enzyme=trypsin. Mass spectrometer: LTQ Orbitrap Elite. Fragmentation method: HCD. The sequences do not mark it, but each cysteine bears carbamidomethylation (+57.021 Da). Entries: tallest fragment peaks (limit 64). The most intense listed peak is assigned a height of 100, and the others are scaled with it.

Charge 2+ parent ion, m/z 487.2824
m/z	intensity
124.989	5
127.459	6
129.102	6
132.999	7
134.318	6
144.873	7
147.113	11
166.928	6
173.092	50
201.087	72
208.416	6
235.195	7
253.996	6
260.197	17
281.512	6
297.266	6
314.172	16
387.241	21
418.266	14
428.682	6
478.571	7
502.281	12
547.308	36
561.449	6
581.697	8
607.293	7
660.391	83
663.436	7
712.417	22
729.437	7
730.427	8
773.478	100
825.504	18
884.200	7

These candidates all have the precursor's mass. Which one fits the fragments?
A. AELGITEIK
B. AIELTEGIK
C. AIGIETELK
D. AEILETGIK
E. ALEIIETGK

Best fit: D

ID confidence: near certain, 99%
Identified fragments: y1 at 147.113, y2 at 260.197, y4 at 418.266, y5 at 547.308, y6 at 660.391, y7 at 773.478, y7(2+) at 387.241, b2 at 201.087, b3 at 314.172, y1-H2O at 129.102, a2 at 173.092